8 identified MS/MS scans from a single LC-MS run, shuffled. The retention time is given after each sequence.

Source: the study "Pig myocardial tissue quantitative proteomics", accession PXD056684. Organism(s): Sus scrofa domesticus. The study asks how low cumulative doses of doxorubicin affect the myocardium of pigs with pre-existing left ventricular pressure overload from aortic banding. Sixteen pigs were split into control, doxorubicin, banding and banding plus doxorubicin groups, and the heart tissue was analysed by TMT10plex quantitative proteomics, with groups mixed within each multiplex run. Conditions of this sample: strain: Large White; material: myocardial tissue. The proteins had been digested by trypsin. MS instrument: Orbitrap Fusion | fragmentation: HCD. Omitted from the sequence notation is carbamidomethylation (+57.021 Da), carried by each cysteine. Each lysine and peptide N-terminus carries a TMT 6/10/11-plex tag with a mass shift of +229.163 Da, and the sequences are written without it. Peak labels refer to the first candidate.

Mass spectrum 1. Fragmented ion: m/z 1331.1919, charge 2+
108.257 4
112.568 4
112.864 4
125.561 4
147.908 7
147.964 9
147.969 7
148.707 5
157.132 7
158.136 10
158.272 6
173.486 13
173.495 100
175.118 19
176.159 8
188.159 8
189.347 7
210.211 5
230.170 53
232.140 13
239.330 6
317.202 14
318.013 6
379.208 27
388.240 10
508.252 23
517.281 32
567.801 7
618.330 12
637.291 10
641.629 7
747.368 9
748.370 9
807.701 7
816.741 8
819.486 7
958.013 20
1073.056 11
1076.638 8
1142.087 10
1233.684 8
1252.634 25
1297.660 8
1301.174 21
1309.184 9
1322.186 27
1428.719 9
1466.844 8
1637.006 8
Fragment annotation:
mz,ion
175.118,y1 +R
232.140,y2 +G
379.208,y3 +F
508.252,y4 +E
637.291,y5 +E
1297.660,y9
1428.719,y10 +M
958.013,y12++ +KE
1073.056,y14++ +TE
317.202,b1 +S
388.240,b2 +A
517.281,b3 +E
618.330,b4 +T
747.368,b5 +E
1233.684,b7 +KE
1142.087,b14++
1322.186,parent-H2O++
230.170,intact tag
What it could be: {"SAETEKEMATMKEEFGR": 0.99}
tR = 92.7 min

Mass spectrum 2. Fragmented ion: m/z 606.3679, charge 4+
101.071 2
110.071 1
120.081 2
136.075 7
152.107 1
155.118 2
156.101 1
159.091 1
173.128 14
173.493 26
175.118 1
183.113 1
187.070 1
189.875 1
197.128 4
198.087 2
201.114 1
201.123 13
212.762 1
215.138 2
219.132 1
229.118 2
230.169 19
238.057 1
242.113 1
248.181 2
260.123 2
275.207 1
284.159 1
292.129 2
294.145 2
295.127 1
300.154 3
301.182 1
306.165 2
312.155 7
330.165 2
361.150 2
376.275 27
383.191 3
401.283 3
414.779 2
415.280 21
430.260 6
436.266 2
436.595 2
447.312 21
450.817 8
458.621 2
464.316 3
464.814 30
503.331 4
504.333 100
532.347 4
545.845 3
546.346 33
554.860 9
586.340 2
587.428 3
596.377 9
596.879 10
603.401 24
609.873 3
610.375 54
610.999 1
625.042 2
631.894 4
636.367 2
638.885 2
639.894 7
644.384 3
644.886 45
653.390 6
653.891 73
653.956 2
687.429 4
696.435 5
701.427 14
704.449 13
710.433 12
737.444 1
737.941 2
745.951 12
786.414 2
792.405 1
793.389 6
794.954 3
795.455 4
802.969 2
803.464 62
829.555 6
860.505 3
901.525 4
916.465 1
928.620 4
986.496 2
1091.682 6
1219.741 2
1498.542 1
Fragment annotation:
mz,ion
376.275,y1 +K
447.312,y2 +A
504.333,y3 +G
603.401,y4 +V
704.449,y5 +T
587.428,b1 +K
829.555,b3 +LE
415.280,b3++
928.620,b4 +V
464.814,b4++
1091.682,b5 +Y
546.346,b5++
1219.741,b6 +Q
610.375,b6++
653.891,b7++ +S
710.433,b8++ +I
745.951,b9++ +A
803.464,b10++ +D
687.429,y5-NH3
644.886,b7-H2O++
701.427,b8-H2O++
737.444,b9-NH3++
794.954,b10-NH3++
901.525,b12-H2O++
173.128,internal SI-CO
183.113,internal SI-H2O
187.070,internal AD
197.128,internal LT-H2O
201.123,internal SI
215.138,internal LT
229.118,internal EV
292.129,internal YQ
300.154,internal IAD
312.155,internal DLT-H2O
330.165,internal DLT
101.071,Q immonium
136.075,Y immonium
230.169,intact tag
737.941,b9-NH3++ isotope
795.455,b10-NH3++ isotope
What it could be: {"KLEVYQSIADLTVGAK": 0.99}
tR = 181.3 min

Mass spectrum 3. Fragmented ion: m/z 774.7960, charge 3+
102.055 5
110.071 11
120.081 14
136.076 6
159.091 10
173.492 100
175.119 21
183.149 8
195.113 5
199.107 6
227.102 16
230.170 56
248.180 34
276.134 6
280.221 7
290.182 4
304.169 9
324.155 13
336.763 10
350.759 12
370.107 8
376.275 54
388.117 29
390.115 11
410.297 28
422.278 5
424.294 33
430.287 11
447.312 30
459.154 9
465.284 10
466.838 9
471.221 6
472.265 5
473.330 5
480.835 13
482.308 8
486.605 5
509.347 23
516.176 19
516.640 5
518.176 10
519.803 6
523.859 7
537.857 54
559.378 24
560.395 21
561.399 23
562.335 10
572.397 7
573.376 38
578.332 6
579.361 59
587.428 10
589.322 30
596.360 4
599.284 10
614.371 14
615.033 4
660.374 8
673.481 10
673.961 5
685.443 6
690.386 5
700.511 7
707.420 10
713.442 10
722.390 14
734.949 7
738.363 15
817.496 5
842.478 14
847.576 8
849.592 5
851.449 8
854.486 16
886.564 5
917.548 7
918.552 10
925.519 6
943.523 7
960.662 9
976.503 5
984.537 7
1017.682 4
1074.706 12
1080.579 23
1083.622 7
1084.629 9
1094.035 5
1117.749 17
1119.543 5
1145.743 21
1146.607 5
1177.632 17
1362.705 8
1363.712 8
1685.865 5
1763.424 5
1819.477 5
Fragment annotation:
mz,ion
175.119,y1 +R
482.308,y4 +PPL
579.361,y5 +P
290.182,y5++
707.420,y6 +Q
854.486,y7 +F
1080.579,y9 +PE
1177.632,y10 +P
589.322,y10++
1362.705,y13 +GGA
587.428,b1 +K
700.511,b2 +L
350.759,b2++
847.576,b3 +F
424.294,b3++
960.662,b4 +I
480.835,b4++
1017.682,b5 +G
509.347,b5++
1074.706,b6 +G
537.857,b6++
1145.743,b7 +A
573.376,b7++
734.949,b10++ +PPE
465.284,y4-NH3
562.335,y5-NH3
690.386,y6-NH3
1117.749,a7
324.155,internal PPE
471.221,internal PPEF
599.284,internal PPEFQ
102.055,E immonium
120.081,F immonium
230.170,intact tag
1363.712,y13 isotope
What it could be: {"KLFIGGAPPEFQPPPLR": 0.99}
tR = 169.2 min

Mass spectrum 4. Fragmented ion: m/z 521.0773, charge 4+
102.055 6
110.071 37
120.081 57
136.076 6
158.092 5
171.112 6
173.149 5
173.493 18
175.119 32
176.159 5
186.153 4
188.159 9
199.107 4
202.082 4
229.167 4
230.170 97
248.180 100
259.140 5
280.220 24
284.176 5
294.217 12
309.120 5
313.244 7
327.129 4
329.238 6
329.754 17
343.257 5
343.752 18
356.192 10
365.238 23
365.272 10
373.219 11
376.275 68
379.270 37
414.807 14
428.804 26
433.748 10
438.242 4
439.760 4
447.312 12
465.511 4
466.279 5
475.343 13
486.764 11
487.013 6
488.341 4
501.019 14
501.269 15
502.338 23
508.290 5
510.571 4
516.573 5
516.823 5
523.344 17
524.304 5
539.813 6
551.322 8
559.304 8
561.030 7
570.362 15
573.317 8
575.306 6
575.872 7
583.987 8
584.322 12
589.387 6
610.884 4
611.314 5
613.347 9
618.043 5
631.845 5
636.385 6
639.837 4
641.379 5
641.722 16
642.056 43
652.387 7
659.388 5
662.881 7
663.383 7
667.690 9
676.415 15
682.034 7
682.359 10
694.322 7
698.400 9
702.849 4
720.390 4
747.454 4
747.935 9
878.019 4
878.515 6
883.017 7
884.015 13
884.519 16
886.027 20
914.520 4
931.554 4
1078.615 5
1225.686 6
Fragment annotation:
mz,ion
175.119,y1 +R
373.219,y3 +PT
931.554,y6 +SNK
466.279,y6++
1078.615,y7 +F
539.813,y7++
1225.686,y8 +F
613.347,y8++
662.881,y9++ +V
698.400,y10++ +A
747.935,y11++ +V
294.217,b1++ +K
343.752,b2++ +V
379.270,b3++ +A
428.804,b4++ +V
502.338,b5++ +F
575.872,b6++ +F
676.415,b8++ +SN
570.362,b9+++ +K
158.092,y1-NH3
259.140,y2-NH3
356.192,y3-NH3
914.520,y6-NH3
516.573,parent-H2O++++
516.823,parent-NH3++++
120.081,F immonium
230.170,intact tag
663.383,y9++ isotope
What it could be: {"KVAVFFSNKPTR": 0.99}
tR = 76.5 min

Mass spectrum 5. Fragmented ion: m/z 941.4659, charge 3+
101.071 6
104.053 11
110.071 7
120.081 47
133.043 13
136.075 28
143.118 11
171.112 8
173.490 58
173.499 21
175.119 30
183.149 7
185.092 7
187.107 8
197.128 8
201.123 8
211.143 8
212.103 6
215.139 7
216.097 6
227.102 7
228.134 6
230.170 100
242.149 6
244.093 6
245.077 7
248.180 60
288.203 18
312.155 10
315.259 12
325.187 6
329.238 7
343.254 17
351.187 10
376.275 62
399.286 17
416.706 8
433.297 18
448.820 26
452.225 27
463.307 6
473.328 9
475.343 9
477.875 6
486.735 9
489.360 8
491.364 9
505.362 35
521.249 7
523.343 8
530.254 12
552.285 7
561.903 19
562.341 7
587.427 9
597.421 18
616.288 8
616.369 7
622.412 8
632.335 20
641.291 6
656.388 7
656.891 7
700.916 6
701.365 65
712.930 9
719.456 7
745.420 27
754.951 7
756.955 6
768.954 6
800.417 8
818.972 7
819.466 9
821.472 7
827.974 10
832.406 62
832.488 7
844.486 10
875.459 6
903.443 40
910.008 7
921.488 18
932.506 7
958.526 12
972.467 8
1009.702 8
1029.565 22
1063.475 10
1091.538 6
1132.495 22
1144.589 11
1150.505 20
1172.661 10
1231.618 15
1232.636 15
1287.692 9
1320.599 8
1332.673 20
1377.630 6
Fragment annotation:
mz,ion
175.119,y1 +R
288.203,y2 +L
632.335,y5 +TNE
745.420,y6 +L
844.486,y7 +V
958.526,y8 +N
1029.565,y9 +A
1144.589,y10 +D
1231.618,y11 +S
1332.673,y12 +T
343.254,b1 +L
701.365,b4 +NED
832.406,b5 +M
903.443,b6 +A
1063.475,b7 +C
1150.505,b8 +S
1320.599,b10 +VA
1377.630,b11 +G
1132.495,b8-H2O
315.259,a1
228.134,internal VAG
242.149,internal AGI
104.053,M immonium
133.043,C(cam) immonium
230.170,intact tag
What it could be: {"LNEDMACSVAGITSDANVLTNELR": 0.99}
tR = 239.3 min

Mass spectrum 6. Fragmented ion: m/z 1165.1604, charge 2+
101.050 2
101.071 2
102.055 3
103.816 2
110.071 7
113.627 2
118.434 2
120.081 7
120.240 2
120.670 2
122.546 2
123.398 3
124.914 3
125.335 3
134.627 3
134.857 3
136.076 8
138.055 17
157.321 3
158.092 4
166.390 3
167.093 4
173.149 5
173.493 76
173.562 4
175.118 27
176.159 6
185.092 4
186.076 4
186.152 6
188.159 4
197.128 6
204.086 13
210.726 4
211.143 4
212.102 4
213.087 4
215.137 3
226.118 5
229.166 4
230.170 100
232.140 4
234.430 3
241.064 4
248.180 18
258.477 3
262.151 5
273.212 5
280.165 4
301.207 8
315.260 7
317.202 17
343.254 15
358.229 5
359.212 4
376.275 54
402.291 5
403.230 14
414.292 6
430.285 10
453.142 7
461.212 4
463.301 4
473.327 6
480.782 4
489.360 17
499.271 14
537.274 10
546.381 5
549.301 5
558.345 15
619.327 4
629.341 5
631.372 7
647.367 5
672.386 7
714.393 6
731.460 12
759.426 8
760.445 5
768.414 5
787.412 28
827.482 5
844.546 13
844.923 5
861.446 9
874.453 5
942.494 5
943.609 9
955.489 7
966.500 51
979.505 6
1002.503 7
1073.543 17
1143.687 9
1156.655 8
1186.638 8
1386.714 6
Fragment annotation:
mz,ion
376.275,y1 +K
489.360,y2 +L
731.460,y4 +NQ
844.546,y5 +L
943.609,y6 +V
1143.687,y8 +AE
317.202,b1 +S
430.285,b2 +I
558.345,b3 +Q
672.386,b4 +N
787.412,b5 +D
874.453,b6 +S
1002.503,b7 +Q
1073.543,b8 +A
1386.714,b11 +IAE
402.291,a2
1156.655,parent-NH3++
101.071,Q immonium
102.055,E immonium
230.170,intact tag
What it could be: {"SIQNDSQAIAEVLNQLK": 0.99}
tR = 239.3 min

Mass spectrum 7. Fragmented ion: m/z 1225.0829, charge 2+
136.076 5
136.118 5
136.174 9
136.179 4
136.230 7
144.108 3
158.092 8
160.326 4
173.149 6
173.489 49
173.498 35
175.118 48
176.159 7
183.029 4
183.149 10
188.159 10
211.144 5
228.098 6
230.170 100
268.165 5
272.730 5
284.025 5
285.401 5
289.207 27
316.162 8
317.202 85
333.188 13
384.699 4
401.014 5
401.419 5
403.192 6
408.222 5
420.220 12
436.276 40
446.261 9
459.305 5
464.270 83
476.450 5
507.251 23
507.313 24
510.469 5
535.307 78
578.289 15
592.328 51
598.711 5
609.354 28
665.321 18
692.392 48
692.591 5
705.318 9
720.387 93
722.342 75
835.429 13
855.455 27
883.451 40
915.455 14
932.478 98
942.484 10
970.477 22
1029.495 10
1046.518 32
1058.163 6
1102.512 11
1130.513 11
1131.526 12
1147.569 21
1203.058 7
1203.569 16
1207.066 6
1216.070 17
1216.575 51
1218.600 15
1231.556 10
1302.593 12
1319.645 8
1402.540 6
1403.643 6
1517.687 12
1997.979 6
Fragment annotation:
mz,ion
175.118,y1 +R
333.188,y3 +SA
420.220,y4 +S
507.251,y5 +S
578.289,y6 +A
665.321,y7 +S
722.342,y8 +G
835.429,y9 +I
932.478,y10 +P
1046.518,y11 +N
1147.569,y12 +T
1218.600,y13 +A
1319.645,y14 +T
317.202,b1 +S
464.270,b2 +F
535.307,b3 +A
592.328,b4 +G
720.387,b5 +Q
883.451,b6 +Y
970.477,b7 +S
1130.513,b8 +C
1231.556,b9 +T
1302.593,b10 +A
1403.643,b11 +T
1517.687,b12 +N
158.092,y1-NH3
316.162,y3-NH3
403.192,y4-NH3
705.318,y8-NH3
915.455,y10-NH3
1029.495,y11-NH3
446.261,b2-H2O
289.207,a1
436.276,a2
507.313,a3
692.392,a5
855.455,a6
942.484,a7
1102.512,a8
1203.569,a9
1216.070,parent-H2O++
1216.575,parent-NH3++
183.149,internal PI-CO
211.144,internal PI
268.165,internal PIG
136.076,Y immonium
230.170,intact tag
1131.526,b8 isotope
What it could be: {"SFAGQYSCTATNPIGSASSSAR": 0.99}
tR = 81.6 min

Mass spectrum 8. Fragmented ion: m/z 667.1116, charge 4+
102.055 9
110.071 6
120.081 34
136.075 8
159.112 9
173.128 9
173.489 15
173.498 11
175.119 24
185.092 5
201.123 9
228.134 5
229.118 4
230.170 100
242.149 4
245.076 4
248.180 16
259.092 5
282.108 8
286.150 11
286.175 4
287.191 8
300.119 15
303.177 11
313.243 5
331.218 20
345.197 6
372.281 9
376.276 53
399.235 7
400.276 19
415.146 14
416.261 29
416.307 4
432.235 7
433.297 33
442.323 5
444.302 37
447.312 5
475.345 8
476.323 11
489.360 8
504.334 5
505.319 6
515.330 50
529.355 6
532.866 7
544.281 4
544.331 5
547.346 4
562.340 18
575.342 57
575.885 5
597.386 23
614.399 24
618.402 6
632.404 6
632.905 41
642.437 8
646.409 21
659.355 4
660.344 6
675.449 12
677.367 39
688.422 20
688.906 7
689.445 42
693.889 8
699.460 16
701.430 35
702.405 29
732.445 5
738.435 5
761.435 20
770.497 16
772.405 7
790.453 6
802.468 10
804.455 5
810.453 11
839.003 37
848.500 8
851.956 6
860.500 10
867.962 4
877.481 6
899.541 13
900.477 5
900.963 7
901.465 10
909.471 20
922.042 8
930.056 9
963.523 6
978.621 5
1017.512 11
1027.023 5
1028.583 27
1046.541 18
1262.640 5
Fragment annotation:
mz,ion
175.119,y1 +R
303.177,y2 +Q
416.261,y3 +L
515.330,y4 +V
614.399,y5 +V
701.430,y6 +S
848.500,y7 +F
963.523,y8 +D
1262.640,y11 +PSD
810.453,y12++ +K
867.962,y13++ +D
331.218,b1 +T
444.302,b2 +L
575.342,b3 +M
688.422,b4 +L
802.468,b5 +N
1046.541,b7 +ED
702.405,b8++ +K
851.956,b11++ +PSD
909.471,b12++ +D
286.150,y2-NH3
399.235,y3-NH3
693.889,b8-NH3++
900.963,b12-NH3++
1017.512,b14-H2O++
416.307,a2
547.346,a3
282.108,internal PSD-H2O
286.175,internal SVV
300.119,internal PSD
415.146,internal PSDD
102.055,E immonium
120.081,F immonium
230.170,intact tag
901.465,b12-NH3++ isotope
What it could be: {"TLMLNEDKPSDDFSVVLQR": 0.99}
tR = 167.2 min